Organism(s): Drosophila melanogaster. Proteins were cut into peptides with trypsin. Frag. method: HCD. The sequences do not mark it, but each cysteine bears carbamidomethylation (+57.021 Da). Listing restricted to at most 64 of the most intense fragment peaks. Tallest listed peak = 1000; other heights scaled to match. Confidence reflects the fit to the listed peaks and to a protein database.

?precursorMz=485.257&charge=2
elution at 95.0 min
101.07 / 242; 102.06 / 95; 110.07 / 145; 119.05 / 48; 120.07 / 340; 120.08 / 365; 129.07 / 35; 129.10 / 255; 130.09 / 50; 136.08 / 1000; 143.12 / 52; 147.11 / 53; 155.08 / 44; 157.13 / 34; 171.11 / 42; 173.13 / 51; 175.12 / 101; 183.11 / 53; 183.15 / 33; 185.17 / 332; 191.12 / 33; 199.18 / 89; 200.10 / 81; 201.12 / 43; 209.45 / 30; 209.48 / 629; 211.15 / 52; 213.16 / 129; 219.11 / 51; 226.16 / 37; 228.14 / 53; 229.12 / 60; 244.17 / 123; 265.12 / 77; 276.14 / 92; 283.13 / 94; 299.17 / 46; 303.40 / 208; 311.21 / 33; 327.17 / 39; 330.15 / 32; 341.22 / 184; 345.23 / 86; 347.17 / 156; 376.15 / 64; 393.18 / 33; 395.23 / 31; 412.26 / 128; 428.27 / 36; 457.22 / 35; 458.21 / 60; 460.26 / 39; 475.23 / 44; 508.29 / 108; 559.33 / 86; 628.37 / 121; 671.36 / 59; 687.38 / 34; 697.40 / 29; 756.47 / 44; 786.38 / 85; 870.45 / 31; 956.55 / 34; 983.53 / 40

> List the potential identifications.
LVQAFQYT
Conf.: 99%

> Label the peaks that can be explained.
imm Q: 101.07
y1-H2O: 102.06
y1: 120.07
imm F: 120.08
imm Y: 136.08
a2: 185.17
internal AF-CO: 191.12
internal QA: 200.10
b2: 213.16
internal AF: 219.11
internal VQ: 228.14
y2-H2O: 265.12
internal FQ: 276.14
y2: 283.13
internal VQA: 299.17
b3: 341.22
internal QAF: 347.17
y3-H2O: 393.18
b4-NH3: 395.23
b4: 412.26
internal QAFQ: 475.23
b5: 559.33
b6: 687.38

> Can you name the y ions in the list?
y1 and y2.